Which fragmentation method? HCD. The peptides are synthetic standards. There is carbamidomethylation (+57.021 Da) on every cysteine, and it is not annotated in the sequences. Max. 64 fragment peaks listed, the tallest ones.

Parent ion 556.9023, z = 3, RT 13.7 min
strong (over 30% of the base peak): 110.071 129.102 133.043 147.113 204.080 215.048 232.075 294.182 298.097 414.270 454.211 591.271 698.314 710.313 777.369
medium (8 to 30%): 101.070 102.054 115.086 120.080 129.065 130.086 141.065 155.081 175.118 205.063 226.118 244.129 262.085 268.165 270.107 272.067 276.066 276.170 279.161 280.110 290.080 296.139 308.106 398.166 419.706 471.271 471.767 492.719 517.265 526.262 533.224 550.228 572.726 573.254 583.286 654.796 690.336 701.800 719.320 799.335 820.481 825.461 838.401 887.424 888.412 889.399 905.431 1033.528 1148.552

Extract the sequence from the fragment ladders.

Given a precursor m/z of 556.9023 and a charge of 3+, the neutral mass equals 1667.685 Da.

y fragments, read from the C-terminus, starting with one water and one proton (19.018):
y1 147.113: +128.095 = K
y2 294.182: +147.069 = F
y3 454.211: +160.029 = C(+57.02)
y4 591.271: +137.060 = H
y5 690.336: +99.065 = V
y6 777.369: +87.033 = S
y7 905.431: +128.062 = Q
y8 1033.528: +128.097 = K
y9 1148.552: +115.024 = D
Going from the last y ion to the whole peptide (MH+): 520.14 = an unresolved gap

Reading, N- to C-terminus: <gap 520.14>DKQSVHCFK (unresolved stretches are given as masses).

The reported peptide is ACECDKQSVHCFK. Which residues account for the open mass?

AC(+57.02)EC(+57.02) accounts for the 520.14 gap (calc. 520.141).
Calculated mass 1667.685 Da; observed 1667.685 Da.

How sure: very high
Fragment annotation: 129.102 -> y1-H2O, 591.271 -> y4, 454.211 -> y3, 110.071 -> imm H, 777.369 -> y6, 232.075 -> b2, 147.113 -> y1, 298.097 -> internal HC, 204.080 -> a2, 133.043 -> imm C(cam), 294.182 -> y2, 710.313 -> y11-H2O++, 888.412 -> y7-NH3, 290.080 -> internal CE, 905.431 -> y7, 280.110 -> internal CF-CO, 654.796 -> y10++, 130.086 -> y1-NH3, 296.139 -> y4++, 262.085 -> internal CE-CO, 690.336 -> y5, 533.224 -> y12+++, 799.335 -> y12++, 517.265 -> y8++, 719.320 -> y11++, 244.129 -> internal DK, 1148.552 -> y9, 101.070 -> imm Q, 272.067 -> internal CE-H2O, 102.054 -> imm E, 1033.528 -> y8, 276.170 -> y2-H2O, 120.080 -> imm F, 276.066 -> internal CD, 308.106 -> internal CF, 887.424 -> y7-H2O